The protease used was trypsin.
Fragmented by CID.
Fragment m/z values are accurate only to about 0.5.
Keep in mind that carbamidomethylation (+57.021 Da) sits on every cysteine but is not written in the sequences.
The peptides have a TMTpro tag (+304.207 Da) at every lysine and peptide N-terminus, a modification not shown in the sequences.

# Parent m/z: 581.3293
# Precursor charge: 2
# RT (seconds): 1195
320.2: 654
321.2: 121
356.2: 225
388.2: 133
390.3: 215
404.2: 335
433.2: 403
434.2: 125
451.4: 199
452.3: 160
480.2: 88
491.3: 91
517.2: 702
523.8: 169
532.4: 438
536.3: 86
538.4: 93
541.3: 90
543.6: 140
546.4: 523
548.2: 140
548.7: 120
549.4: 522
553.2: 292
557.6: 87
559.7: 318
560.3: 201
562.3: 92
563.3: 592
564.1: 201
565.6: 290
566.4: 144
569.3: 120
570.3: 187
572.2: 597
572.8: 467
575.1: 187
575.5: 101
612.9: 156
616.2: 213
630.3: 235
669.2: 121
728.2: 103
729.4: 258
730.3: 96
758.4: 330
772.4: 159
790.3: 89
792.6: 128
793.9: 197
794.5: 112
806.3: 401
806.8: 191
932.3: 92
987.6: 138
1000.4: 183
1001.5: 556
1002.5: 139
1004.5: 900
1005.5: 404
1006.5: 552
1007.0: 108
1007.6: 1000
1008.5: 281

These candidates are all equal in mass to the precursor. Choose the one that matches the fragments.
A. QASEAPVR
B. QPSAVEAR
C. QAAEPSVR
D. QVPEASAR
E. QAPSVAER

(D)

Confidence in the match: probable, 90%
Peaks accounted for:
- 404.2: y4
- 630.3: y6
- 729.4: y7
- 433.2: b1
- 532.4: b2
- 758.4: b4
- 987.6: b7
- 572.2: prec-H2O(2+)
- 434.2: b1 isotope
- 730.3: y7 isotope